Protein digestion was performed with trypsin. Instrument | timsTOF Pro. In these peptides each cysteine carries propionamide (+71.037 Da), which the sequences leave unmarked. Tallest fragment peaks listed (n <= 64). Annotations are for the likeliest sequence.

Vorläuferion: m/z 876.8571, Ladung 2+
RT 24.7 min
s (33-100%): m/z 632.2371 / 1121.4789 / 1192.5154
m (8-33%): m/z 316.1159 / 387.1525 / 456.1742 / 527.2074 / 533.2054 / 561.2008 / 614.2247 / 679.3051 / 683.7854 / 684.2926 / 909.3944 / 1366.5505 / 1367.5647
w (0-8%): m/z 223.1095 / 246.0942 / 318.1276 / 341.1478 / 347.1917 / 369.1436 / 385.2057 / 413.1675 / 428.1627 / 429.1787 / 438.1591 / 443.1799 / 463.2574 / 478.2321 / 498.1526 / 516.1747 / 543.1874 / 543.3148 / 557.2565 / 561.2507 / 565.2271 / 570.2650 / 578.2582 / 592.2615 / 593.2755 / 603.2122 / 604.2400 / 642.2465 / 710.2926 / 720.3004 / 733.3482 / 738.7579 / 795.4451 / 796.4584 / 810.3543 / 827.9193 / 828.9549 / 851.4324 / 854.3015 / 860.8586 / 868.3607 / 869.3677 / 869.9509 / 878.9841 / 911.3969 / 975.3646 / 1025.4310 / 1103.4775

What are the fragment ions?
y3+ +AEK at 347.1917; y4+ +M at 478.2321; y6+ +SN at 679.3051; y8+ +TE at 909.3944; y10+ +PD at 1121.4789; y10++ at 561.2507; y11+ +A at 1192.5154; y12+ +C at 1366.5505; y12++ at 683.7854; b3+ +ADE at 316.1159; b4+ +A at 387.1525; b5+ +C at 561.2008; b6+ +A at 632.2371; y10-H2O+ at 1103.4775; y13-H2O++ at 710.2926; b4-H2O+ at 369.1436; b5-H2O+ at 543.1874; b6-H2O+ at 614.2247; a5+ at 533.2054; a6+ at 604.2400; int. TES at 318.1276; int. PDTE at 443.1799; y12++ isotope at 684.2926; y12+ isotope at 1367.5647

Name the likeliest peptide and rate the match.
{"ADEACAPDTESNMAEK": "near certain, 99%"}